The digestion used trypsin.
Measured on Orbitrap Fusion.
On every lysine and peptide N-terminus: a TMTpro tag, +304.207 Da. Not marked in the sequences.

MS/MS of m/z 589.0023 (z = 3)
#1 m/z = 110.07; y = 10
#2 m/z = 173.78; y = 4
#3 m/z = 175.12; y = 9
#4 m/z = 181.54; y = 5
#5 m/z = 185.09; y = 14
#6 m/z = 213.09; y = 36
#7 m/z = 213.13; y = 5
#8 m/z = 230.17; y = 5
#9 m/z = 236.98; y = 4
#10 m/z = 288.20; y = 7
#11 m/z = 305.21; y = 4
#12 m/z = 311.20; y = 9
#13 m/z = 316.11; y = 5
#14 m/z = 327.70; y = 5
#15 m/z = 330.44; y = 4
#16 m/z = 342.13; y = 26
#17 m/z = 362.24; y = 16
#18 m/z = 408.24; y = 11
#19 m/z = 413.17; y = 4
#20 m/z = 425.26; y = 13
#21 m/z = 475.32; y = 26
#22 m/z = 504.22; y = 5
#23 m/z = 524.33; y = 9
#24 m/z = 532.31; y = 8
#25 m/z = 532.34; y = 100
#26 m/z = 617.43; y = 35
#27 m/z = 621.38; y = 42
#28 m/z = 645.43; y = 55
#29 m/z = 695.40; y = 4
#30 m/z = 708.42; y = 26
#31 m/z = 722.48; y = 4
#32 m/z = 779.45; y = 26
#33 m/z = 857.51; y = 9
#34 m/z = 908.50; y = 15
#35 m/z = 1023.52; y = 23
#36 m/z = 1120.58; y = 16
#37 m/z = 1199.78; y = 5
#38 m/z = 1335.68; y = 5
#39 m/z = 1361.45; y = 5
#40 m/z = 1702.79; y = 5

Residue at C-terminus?
The residue is arginine (R).

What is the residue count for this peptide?
14 amino acid residues.

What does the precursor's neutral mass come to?
Taking the proton mass 1.00728 off the m/z and then multiplying by 3 gives 1763.985 Da.

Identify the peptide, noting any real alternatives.
GLGLPDEASPVHLR
Match confidence: confident

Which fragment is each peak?
- imm(H), 110.07
- y1, 175.12
- internal SP, 185.09
- internal PD, 213.09
- y3^2, 213.13
- y2, 288.20
- cleaved tag, 305.21
- y5^2, 311.20
- internal DEA, 316.11
- internal PDE, 342.13
- b1, 362.24
- y3-NH3, 408.24
- internal PDEA, 413.17
- y3, 425.26
- b2, 475.32
- y4, 524.33
- b3, 532.34
- a4, 617.43
- y5, 621.38
- b4, 645.43
- y6, 708.42
- y7, 779.45
- b6, 857.51
- y8, 908.50
- y9, 1023.52
- y10, 1120.58

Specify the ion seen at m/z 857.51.
The peak at m/z 857.51 comes from b6, that is, the first 6 residues (GLGLPD), charge 1+.

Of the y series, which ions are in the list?
y1, y2, y3, y4, y5, y6, y7, y8, y9 and y10.

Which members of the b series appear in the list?
b1, b2, b3, b4 and b6.

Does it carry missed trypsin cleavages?
None were missed.